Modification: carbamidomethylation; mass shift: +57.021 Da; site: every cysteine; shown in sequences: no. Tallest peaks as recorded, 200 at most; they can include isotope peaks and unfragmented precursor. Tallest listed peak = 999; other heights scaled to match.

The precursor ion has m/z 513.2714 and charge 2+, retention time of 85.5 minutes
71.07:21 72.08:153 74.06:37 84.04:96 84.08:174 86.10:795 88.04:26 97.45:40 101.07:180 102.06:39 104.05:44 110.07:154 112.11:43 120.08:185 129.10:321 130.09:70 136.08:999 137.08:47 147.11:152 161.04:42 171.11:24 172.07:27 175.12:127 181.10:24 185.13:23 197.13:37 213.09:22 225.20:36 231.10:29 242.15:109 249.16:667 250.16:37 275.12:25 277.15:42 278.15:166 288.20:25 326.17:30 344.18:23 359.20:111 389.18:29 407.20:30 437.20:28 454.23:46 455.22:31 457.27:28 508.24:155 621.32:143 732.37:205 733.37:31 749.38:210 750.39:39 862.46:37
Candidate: YIQLTEMK, high, 99%
Mods: none; Calculated mass: 1024.5263 Da; Mass error: +1.9 ppm; Bond coverage: 7 of 7; Source protein: Tetratricopeptide repeat protein 9A (Ttc9, Q3V038); Species: Mus musculus; Neutral mass: 1024.528 Da
Peak labels: 147.11 [y1], 278.15 [y2], 407.20 [y3], 508.24 [y4], 621.32 [y5], 749.38 [y6], 862.46 [y7], 277.15 [b2], 129.10 [y1-H2O], 130.09 [y1-NH3], 389.18 [y3-H2O], 732.37 [y6-NH3], 249.16 [a2], 213.09 [internal-TE-H2O], 231.10 [internal-TE], 242.15 [internal-IQ], 326.17 [internal-LTE-H2O], 344.18 [internal-LTE], 74.06 [immonium T], 84.04 [immonium E-H2O], 84.08 [immonium K-NH3], 86.10 [immonium L/I], 101.07 [immonium Q], 102.06 [immonium E], 104.05 [immonium M], 136.08 [immonium Y], 137.08 [immonium Y+i], 250.16 [a2+i], 733.37 [y6-NH3+i], 750.39 [y6+i]

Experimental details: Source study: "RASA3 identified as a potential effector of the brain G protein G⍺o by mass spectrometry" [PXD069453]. The sample originates from Mus musculus. Sample conditions: material: whole brain lysate immunoprecipitate; treatment: control IgG IP; extract: gel plug in-gel tryptic digest. Proteins were proteolysed with trypsin. Acquisition was done on Q Exactive Plus.